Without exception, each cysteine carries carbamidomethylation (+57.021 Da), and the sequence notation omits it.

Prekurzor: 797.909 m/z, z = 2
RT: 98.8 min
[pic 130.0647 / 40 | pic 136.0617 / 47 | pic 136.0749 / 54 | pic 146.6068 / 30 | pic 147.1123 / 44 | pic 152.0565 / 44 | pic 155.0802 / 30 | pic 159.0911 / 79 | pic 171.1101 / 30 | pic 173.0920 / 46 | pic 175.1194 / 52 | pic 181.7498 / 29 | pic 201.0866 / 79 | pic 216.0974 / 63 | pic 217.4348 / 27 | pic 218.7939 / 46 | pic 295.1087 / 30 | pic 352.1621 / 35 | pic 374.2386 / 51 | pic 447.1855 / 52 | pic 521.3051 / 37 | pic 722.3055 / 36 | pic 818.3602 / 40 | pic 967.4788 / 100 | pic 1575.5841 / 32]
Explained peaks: y1 +K = 147.11 | y4 +GAV = 374.24 | y5 +F = 521.31 | y9 = 967.48 | b2 +EA = 201.09 | a2 = 173.09 | internal PGYE = 447.19 | Imm-Y = 136.07
Best match: EAVSQLPGYEFGAVK, probability 0.90
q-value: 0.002 | From protein: Alpha-2-macroglobulin (PMI1851, B4EZT9) | Protein positions: 571-585 | Organism: Proteus mirabilis

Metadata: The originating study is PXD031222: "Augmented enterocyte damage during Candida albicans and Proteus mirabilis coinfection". Species listed for the study: Candida albicans and Proteus mirabilis HI4320. Sample conditions: strain: HI4320; medium: KBM cell culture medium; treatment: none (unconditioned medium); time: 5 h. For digestion, trypsin was used. The peptides were measured on Q Exactive HF.